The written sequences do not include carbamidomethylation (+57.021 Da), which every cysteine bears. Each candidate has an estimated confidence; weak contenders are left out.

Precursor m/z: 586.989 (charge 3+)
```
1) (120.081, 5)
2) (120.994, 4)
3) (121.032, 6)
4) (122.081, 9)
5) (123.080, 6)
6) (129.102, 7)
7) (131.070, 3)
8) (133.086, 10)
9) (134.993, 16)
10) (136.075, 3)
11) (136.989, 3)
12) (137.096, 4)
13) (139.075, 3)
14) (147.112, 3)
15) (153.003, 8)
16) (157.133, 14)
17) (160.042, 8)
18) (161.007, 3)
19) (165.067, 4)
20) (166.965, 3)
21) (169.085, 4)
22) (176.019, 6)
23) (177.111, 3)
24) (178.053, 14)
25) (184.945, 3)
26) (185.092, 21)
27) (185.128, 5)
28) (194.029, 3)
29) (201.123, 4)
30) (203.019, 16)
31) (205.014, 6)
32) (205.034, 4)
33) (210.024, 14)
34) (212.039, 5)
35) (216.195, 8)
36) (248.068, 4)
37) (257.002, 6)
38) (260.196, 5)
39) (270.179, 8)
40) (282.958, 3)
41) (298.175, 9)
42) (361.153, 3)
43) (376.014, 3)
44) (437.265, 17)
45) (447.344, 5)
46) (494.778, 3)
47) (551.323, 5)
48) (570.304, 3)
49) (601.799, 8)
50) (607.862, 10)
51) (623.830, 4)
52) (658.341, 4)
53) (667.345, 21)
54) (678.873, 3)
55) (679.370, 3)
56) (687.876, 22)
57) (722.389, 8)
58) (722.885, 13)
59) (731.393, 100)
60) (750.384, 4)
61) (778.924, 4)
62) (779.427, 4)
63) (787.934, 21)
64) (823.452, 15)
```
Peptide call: [Acetyl]-AALSCLLDSVRRDIK
Reliability: almost certain
Next best: -
Mods: acetylation on the N-terminus
Molecular formula: C74H131N23O24S
Calculated monoisotopic mass: 1757.9458 Da
Backbone bonds with an ion: 10 of 14
Taxon: Mus musculus
Precursor neutral mass: 1757.945 Da
Order not fixed by the main ion series: S9-D13
Fragment annotation:
```
1) (120.081, 5) ?
2) (120.994, 4) ?
3) (121.032, 6) ?
4) (122.081, 9) ?
5) (123.080, 6) ?
6) (129.102, 7) y1-H2O
7) (131.070, 3) ?
8) (133.086, 10) ?
9) (134.993, 16) ?
10) (136.075, 3) ?
11) (136.989, 3) ?
12) (137.096, 4) ?
13) (139.075, 3) ?
14) (147.112, 3) y1
15) (153.003, 8) ?
16) (157.133, 14) internal AL-CO
17) (160.042, 8) ?
18) (161.007, 3) ?
19) (165.067, 4) ?
20) (166.965, 3) ?
21) (169.085, 4) ?
22) (176.019, 6) ?
23) (177.111, 3) ?
24) (178.053, 14) ?
25) (184.945, 3) ?
26) (185.092, 21) b2
27) (185.128, 5) internal AL
28) (194.029, 3) ?
29) (201.123, 4) internal LS
30) (203.019, 16) ?
31) (205.014, 6) ?
32) (205.034, 4) ?
33) (210.024, 14) ?
34) (212.039, 5) ?
35) (216.195, 8) ?
36) (248.068, 4) internal SC
37) (257.002, 6) ?
38) (260.196, 5) y2
39) (270.179, 8) a3
40) (282.958, 3) ?
41) (298.175, 9) b3
42) (361.153, 3) internal LSC
43) (376.014, 3) ?
44) (437.265, 17) y7^2
45) (447.344, 5) ?
46) (494.778, 3) y8^2
47) (551.323, 5) y9^2
48) (570.304, 3) ?
49) (601.799, 8) ?
50) (607.862, 10) y10^2
51) (623.830, 4) ?
52) (658.341, 4) ?
53) (667.345, 21) ?
54) (678.873, 3) y11-H2O^2
55) (679.370, 3) y11-NH3^2
56) (687.876, 22) y11^2
57) (722.389, 8) y12-H2O^2
58) (722.885, 13) y12-NH3^2
59) (731.393, 100) y12^2
60) (750.384, 4) b13^2
61) (778.924, 4) y13-H2O^2
62) (779.427, 4) y13-NH3^2
63) (787.934, 21) y13^2
64) (823.452, 15) y14^2
```

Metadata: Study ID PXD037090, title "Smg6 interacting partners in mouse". The sample was taken from Mus musculus. Sample details: material: testis lysate; treatment: immunoprecipitation with anti-SMG7. Digested with trypsin. Tandem mass spectra were obtained on LTQ Orbitrap Elite by means of HCD fragmentation.